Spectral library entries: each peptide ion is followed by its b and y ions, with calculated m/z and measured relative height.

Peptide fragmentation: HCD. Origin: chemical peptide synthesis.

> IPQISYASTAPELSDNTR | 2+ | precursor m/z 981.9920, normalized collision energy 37
mz=339.203; abundance=100; label=b3,
mz=931.448; abundance=90; label=y8,
mz=1511.697; abundance=87; label=y14,
mz=390.210; abundance=86; label=y3,
mz=1190.565; abundance=69; label=y11,
mz=1261.602; abundance=69; label=y12,
mz=1002.485; abundance=40; label=y9,
mz=1424.665; abundance=39; label=y13,
mz=705.353; abundance=34; label=y6,
mz=1624.781; abundance=34; label=y15,
mz=1103.533; abundance=29; label=y10,
mz=175.119; abundance=20; label=y1,
mz=211.144; abundance=20; label=b2,
mz=452.287; abundance=13; label=b4,
mz=592.269; abundance=13; label=y5,
mz=1752.840; abundance=10; label=y16,
mz=276.167; abundance=9; label=y2,
mz=505.237; abundance=9; label=y4,
mz=539.319; abundance=6; label=b5,
mz=834.395; abundance=6; label=y7,
mz=773.419; abundance=3; label=b7,
mz=702.382; abundance=2; label=b6,
mz=925.450; abundance=2; label=y17++,
mz=1849.893; abundance=2; label=y17

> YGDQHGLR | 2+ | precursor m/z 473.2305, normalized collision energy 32
mz=391.699; abundance=100; label=y7++,
mz=482.283; abundance=94; label=y4,
mz=345.224; abundance=86; label=y3,
mz=782.390; abundance=70; label=y7,
mz=363.188; abundance=35; label=y6++,
mz=175.119; abundance=34; label=y1,
mz=725.369; abundance=33; label=y6,
mz=610.342; abundance=31; label=y5,
mz=221.092; abundance=21; label=b2,
mz=336.119; abundance=20; label=b3,
mz=241.645; abundance=17; label=y4++,
mz=305.675; abundance=14; label=y5++,
mz=601.237; abundance=9; label=b5,
mz=288.203; abundance=8; label=y2,
mz=658.258; abundance=4; label=b6,
mz=771.342; abundance=2; label=b7

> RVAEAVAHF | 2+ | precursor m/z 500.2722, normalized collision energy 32
mz=697.399; abundance=100; label=b7,
mz=303.145; abundance=33; label=y2,
mz=626.362; abundance=24; label=b6,
mz=417.733; abundance=18; label=b8++,
mz=527.294; abundance=11; label=b5,
mz=374.182; abundance=7; label=y3,
mz=456.257; abundance=4; label=b4,
mz=166.086; abundance=2; label=y1,
mz=313.685; abundance=2; label=b6++,
mz=834.458; abundance=2; label=b8,
mz=349.203; abundance=1; label=b7++

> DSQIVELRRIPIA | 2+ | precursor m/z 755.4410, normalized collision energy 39
mz=697.928; abundance=100; label=y12++,
mz=331.125; abundance=65; label=b3,
mz=419.785; abundance=41; label=y7++,
mz=549.307; abundance=36; label=b9++,
mz=300.192; abundance=35; label=y3,
mz=444.209; abundance=32; label=b4,
mz=203.066; abundance=23; label=b2,
mz=569.377; abundance=21; label=y5,
mz=654.411; abundance=13; label=y11++,
mz=203.139; abundance=9; label=y2,
mz=543.277; abundance=8; label=b5,
mz=605.849; abundance=8; label=b10++,
mz=533.840; abundance=7; label=y9++,
mz=710.917; abundance=7; label=b12++,
mz=725.478; abundance=7; label=y6,
mz=1066.673; abundance=7; label=y9,
mz=590.382; abundance=6; label=y10++,
mz=413.276; abundance=5; label=y4,
mz=672.320; abundance=5; label=b6,
mz=838.562; abundance=5; label=y7,
mz=941.505; abundance=4; label=b8,
mz=967.605; abundance=4; label=y8,
mz=484.306; abundance=3; label=y8++,
mz=363.243; abundance=2; label=y6++,
mz=1179.757; abundance=2; label=y10

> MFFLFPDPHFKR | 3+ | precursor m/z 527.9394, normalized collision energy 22
mz=652.351; abundance=100; label=y10++,
mz=522.275; abundance=46; label=y8++,
mz=342.701; abundance=44; label=y5++,
mz=279.116; abundance=30; label=b2,
mz=578.817; abundance=30; label=y9++,
mz=448.741; abundance=28; label=y7++,
mz=725.885; abundance=25; label=y11++,
mz=426.185; abundance=15; label=b3,
mz=684.394; abundance=8; label=y5,
mz=896.474; abundance=8; label=y7,
mz=539.269; abundance=6; label=b4,
mz=686.337; abundance=5; label=b5,
mz=450.282; abundance=2; label=y3,
mz=898.417; abundance=2; label=b7,
mz=175.119; abundance=1; label=y1,
mz=1043.542; abundance=1; label=y8

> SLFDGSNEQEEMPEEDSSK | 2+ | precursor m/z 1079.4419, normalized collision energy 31
mz=791.342; abundance=100; label=y7,
mz=922.382; abundance=27; label=y8,
mz=436.204; abundance=13; label=y4,
mz=201.123; abundance=12; label=b2,
mz=1051.425; abundance=12; label=y9,
mz=1180.467; abundance=12; label=y10,
mz=565.246; abundance=10; label=y5,
mz=321.177; abundance=9; label=y3,
mz=1437.569; abundance=6; label=y12,
mz=1308.526; abundance=5; label=y11,
mz=694.289; abundance=4; label=y6,
mz=850.358; abundance=4; label=b8,
mz=1551.612; abundance=4; label=y13,
mz=234.145; abundance=3; label=y2,
mz=147.113; abundance=2; label=y1,
mz=348.192; abundance=2; label=b3

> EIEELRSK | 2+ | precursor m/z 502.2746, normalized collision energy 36
mz=761.415; abundance=100; label=y6,
mz=632.373; abundance=45; label=y5,
mz=503.330; abundance=44; label=y4,
mz=390.246; abundance=14; label=y3,
mz=243.134; abundance=10; label=b2,
mz=234.145; abundance=6; label=y2,
mz=381.211; abundance=5; label=y6++,
mz=147.113; abundance=4; label=y1,
mz=437.753; abundance=4; label=y7++,
mz=857.436; abundance=4; label=b7,
mz=316.690; abundance=3; label=y5++,
mz=874.499; abundance=3; label=y7,
mz=770.404; abundance=1; label=b6

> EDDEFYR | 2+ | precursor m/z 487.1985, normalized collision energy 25
mz=485.251; abundance=100; label=y3,
mz=338.182; abundance=83; label=y2,
mz=729.320; abundance=38; label=y5,
mz=175.119; abundance=37; label=y1,
mz=245.077; abundance=36; label=b2,
mz=614.293; abundance=23; label=y4,
mz=844.347; abundance=10; label=y6,
mz=360.104; abundance=4; label=b3,
mz=365.164; abundance=3; label=y5++,
mz=422.677; abundance=1; label=y6++,
mz=489.146; abundance=1; label=b4

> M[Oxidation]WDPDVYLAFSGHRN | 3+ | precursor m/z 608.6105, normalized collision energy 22
mz=688.341; abundance=100; label=y12++,
mz=745.855; abundance=83; label=y13++,
mz=334.122; abundance=30; label=b2,
mz=449.149; abundance=22; label=b3,
mz=717.343; abundance=18; label=y6,
mz=838.894; abundance=17; label=y14++,
mz=570.274; abundance=15; label=y5,
mz=788.380; abundance=12; label=y7,
mz=483.242; abundance=10; label=y4,
mz=923.360; abundance=10; label=b7,
mz=359.175; abundance=7; label=y6++,
mz=394.694; abundance=7; label=y7++,
mz=532.767; abundance=7; label=y9++,
mz=760.297; abundance=7; label=b6,
mz=582.301; abundance=5; label=y10++,
mz=242.125; abundance=3; label=y4++,
mz=289.162; abundance=3; label=y2,
mz=426.221; abundance=3; label=y3,
mz=451.236; abundance=3; label=y8++,
mz=639.815; abundance=3; label=y11++,
mz=901.464; abundance=3; label=y8,
mz=1107.482; abundance=3; label=b9,
mz=133.061; abundance=2; label=y1,
mz=285.641; abundance=2; label=y5++,
mz=1036.444; abundance=2; label=b8

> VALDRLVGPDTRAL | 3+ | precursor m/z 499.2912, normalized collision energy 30
mz=663.380; abundance=100; label=y12++,
mz=698.899; abundance=79; label=y13++,
mz=460.288; abundance=36; label=y4,
mz=606.838; abundance=28; label=y11++,
mz=171.113; abundance=21; label=b2,
mz=729.389; abundance=15; label=y7,
mz=336.687; abundance=11; label=y6++,
mz=549.325; abundance=11; label=y10++,
mz=132.102; abundance=9; label=y1,
mz=668.409; abundance=8; label=b6,
mz=575.315; abundance=7; label=y5,
mz=672.367; abundance=5; label=y6,
mz=767.477; abundance=5; label=b7,
mz=824.499; abundance=5; label=b8,
mz=365.198; abundance=4; label=y7++,
mz=555.325; abundance=3; label=b5,
mz=203.139; abundance=2; label=y2,
mz=828.457; abundance=2; label=y8,
mz=284.197; abundance=1; label=b3,
mz=941.541; abundance=1; label=y9

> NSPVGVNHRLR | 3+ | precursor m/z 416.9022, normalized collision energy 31
mz=524.312; abundance=100; label=y9++,
mz=426.252; abundance=91; label=y7++,
mz=475.786; abundance=76; label=y8++,
mz=202.082; abundance=11; label=b2,
mz=175.119; abundance=10; label=y1,
mz=567.828; abundance=7; label=y10++,
mz=397.741; abundance=5; label=y6++,
mz=348.207; abundance=4; label=y5++,
mz=288.203; abundance=3; label=y2,
mz=695.406; abundance=3; label=y5,
mz=291.185; abundance=2; label=y4++,
mz=581.363; abundance=2; label=y4,
mz=851.496; abundance=2; label=y7

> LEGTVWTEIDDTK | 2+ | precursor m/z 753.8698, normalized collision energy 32
mz=1007.468; abundance=100; label=y8,
mz=821.389; abundance=58; label=y7,
mz=243.134; abundance=52; label=b2,
mz=1264.606; abundance=38; label=y11,
mz=1106.536; abundance=28; label=y9,
mz=248.160; abundance=26; label=y2,
mz=478.214; abundance=26; label=y4,
mz=720.341; abundance=24; label=y6,
mz=591.298; abundance=23; label=y5,
mz=300.155; abundance=16; label=b3,
mz=363.187; abundance=15; label=y3,
mz=401.203; abundance=13; label=b4,
mz=1207.584; abundance=7; label=y10,
mz=147.113; abundance=6; label=y1,
mz=1393.648; abundance=5; label=y12,
mz=500.271; abundance=4; label=b5,
mz=787.398; abundance=3; label=b7,
mz=504.238; abundance=2; label=y8++,
mz=686.351; abundance=2; label=b6

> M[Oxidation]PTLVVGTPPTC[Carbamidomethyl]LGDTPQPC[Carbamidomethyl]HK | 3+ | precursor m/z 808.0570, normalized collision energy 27
mz=804.369; abundance=100; label=y14++,
mz=1039.463; abundance=28; label=y9,
mz=766.366; abundance=25; label=y6,
mz=541.255; abundance=22; label=y4,
mz=815.433; abundance=21; label=b8,
mz=932.938; abundance=20; label=y17++,
mz=558.296; abundance=19; label=b5,
mz=883.403; abundance=18; label=y16++,
mz=867.414; abundance=14; label=y7,
mz=982.472; abundance=12; label=y18++,
mz=245.095; abundance=11; label=b2,
mz=459.227; abundance=9; label=b4,
mz=657.364; abundance=9; label=b6,
mz=1152.547; abundance=9; label=y10,
mz=434.211; abundance=7; label=y7++,
mz=714.385; abundance=6; label=b7,
mz=147.113; abundance=5; label=y1,
mz=576.777; abundance=5; label=y10++,
mz=755.842; abundance=5; label=y13++,
mz=854.893; abundance=5; label=y15++,
mz=1510.678; abundance=5; label=y13,
mz=346.143; abundance=4; label=b3,
mz=1089.538; abundance=4; label=y20++

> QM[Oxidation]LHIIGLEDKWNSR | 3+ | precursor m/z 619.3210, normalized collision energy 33
mz=562.273; abundance=100; label=y4,
mz=805.395; abundance=45; label=y6,
mz=690.368; abundance=39; label=y5,
mz=1104.543; abundance=39; label=y9,
mz=609.317; abundance=35; label=y10++,
mz=934.438; abundance=31; label=y7,
mz=175.119; abundance=27; label=y1,
mz=376.194; abundance=27; label=y3,
mz=552.775; abundance=27; label=y9++,
mz=403.201; abundance=24; label=y6++,
mz=665.859; abundance=24; label=y11++,
mz=345.688; abundance=20; label=y5++,
mz=734.389; abundance=18; label=y12++,
mz=790.931; abundance=18; label=y13++,
mz=1217.627; abundance=18; label=y10,
mz=276.101; abundance=8; label=b2,
mz=467.723; abundance=8; label=y7++,
mz=1047.522; abundance=8; label=y8,
mz=262.151; abundance=6; label=y2,
mz=524.265; abundance=6; label=y8++,
mz=526.244; abundance=6; label=b4,
mz=1051.560; abundance=6; label=b9,
mz=1330.711; abundance=6; label=y11